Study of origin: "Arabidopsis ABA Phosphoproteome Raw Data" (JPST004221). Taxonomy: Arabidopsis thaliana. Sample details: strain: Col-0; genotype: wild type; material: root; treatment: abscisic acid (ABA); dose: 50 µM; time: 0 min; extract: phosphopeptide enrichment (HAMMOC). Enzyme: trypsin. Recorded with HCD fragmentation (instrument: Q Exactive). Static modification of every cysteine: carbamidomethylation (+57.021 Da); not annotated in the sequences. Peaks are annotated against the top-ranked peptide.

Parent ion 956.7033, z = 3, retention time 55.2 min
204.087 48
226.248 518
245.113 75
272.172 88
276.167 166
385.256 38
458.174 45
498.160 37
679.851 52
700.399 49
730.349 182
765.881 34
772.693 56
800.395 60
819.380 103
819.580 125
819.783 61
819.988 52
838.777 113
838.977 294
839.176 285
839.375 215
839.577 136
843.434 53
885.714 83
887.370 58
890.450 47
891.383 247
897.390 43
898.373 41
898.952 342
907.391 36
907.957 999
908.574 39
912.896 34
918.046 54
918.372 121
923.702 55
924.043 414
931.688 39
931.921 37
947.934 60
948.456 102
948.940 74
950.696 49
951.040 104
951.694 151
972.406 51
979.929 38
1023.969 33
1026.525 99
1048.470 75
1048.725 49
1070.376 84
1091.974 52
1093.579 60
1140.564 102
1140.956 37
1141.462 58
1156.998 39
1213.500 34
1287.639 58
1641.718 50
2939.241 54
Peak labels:
y2 276.167
y11++ 679.851
y6 730.349
y7 843.434
parent-H3PO4+++ 924.043
parent-H2O+++ 950.696
y9 1093.579
Putative peptide: [Acetyl]-MERNS[Phospho]S[Phospho]DDEEDHQHLIPQNDTR (low, 60%); else something unlisted (low, 40%)